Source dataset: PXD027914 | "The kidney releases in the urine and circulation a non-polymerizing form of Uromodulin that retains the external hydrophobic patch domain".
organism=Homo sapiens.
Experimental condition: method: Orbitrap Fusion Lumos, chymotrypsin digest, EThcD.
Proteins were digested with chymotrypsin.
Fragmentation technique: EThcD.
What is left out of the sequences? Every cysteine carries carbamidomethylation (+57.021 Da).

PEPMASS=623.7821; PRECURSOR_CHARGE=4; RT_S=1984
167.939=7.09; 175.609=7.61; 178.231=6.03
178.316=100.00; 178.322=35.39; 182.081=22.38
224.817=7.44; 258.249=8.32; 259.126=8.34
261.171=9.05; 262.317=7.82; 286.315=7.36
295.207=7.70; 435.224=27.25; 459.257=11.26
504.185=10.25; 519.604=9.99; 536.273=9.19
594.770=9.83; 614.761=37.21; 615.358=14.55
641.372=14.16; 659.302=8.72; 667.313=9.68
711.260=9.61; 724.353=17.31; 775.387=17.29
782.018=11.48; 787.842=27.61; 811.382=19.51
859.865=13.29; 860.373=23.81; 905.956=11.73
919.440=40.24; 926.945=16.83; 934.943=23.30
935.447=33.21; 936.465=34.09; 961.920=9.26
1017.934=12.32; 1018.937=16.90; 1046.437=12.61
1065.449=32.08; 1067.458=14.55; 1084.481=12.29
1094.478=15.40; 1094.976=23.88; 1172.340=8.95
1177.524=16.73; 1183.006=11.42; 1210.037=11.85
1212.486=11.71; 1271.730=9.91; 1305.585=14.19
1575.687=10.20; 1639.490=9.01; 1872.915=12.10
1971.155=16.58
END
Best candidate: LDNVRCSGEEQSLEQCQHRF
Match probability: 99%
PTMs: only the fixed ones | Molecular formula: C100H158N34O37S2 | Monoisotopic mass: 2491.0969 Da | Mass error: +1.0 ppm | Share of listed intensity explained: 28% | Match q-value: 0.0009 | Protein: CD5 antigen-like (CD5L, O43866) | Residues: 310-329 | Organism: Homo sapiens
Assigned peaks: 459.257 is c(4) | 594.770 is z(9) 2+ | 615.358 is c(5) | 775.387 is c(6) | 782.018 is c(19) 3+ | 787.842 is z(12) 2+ | 859.865 is z(14) 2+ | 860.373 is z(14) 2+ 13C | 919.440 is c(8) | 961.920 is c(16) 2+ | 1017.934 is z(16) 2+ | 1094.478 is c(18) 2+ | 1094.976 is c(18) 2+ 13C | 1177.524 is c(10) | 1305.585 is c(11) | 1575.687 is z(12)+H